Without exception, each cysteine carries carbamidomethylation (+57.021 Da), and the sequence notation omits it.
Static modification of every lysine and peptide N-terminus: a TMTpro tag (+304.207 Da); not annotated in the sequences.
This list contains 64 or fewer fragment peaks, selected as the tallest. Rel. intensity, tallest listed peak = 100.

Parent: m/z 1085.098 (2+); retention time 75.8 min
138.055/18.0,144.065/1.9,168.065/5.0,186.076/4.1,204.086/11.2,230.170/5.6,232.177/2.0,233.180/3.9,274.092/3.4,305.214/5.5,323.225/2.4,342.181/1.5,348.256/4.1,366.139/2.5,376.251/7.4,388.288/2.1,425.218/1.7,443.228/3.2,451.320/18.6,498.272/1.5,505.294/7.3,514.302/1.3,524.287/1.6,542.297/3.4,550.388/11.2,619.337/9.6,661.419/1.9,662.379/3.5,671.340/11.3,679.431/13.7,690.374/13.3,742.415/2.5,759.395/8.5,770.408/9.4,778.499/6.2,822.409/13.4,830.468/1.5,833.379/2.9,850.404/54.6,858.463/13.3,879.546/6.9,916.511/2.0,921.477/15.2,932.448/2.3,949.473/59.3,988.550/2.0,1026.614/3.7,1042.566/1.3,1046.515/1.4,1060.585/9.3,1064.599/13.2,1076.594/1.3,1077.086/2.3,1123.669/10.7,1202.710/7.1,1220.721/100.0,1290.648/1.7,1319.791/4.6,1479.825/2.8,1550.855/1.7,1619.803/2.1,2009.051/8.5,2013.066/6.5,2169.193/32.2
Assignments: y1 +K 451.320 | y2 +V 550.388 | y3 +E 679.431 | y4 +V 778.499 | y5 +T 879.546 | y6 +F 1026.614 | y7 +P 1123.669 | y8 +P 1220.721 | y9 +V 1319.791 | y10 +C 1479.825 | y11 +A 1550.855 | b1 +A 376.251 | b2 +E 505.294 | b3 +N 619.337 | b4 +A 690.374 | b5 +C 850.404 | b6 +V 949.473 | b9 +PPF 1290.648 | b12 +TVE 1619.803 | y3-H2O 661.419 | y8-H2O 1202.710 | b5-NH3 833.379 | b6-NH3 932.448 | a1 348.256 | a4 662.379 | a5 822.409 | a6 921.477 | parent 2169.193 | PPF internal 342.181 | PPFT internal 443.228 | PPFTV internal 542.297 | PPFTVE internal 671.340 | intact tag 305.214
Best candidate: AENACVPPFTVEVK (very high, 99%)
PTMs: only the fixed ones
Chemical formula: C85[13C]14H159N19[15N]4O28S
Intensity explained: 75%
Backbone bonds with an ion: 13 of 13
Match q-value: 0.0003
Neutral mass: 2168.181 Da
Order not fixed by the main ion series: none

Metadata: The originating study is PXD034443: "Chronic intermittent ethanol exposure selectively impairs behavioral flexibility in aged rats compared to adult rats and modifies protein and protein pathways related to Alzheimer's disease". The sample is from Rattus norvegicus. Conditions of this sample: material: hippocampus; time: aged (70 weeks old at start); tmt mix: ethanol gavage and water gavage rats; fraction: 2. The digesting enzyme was trypsin. MS/MS acquired on Q Exactive HF.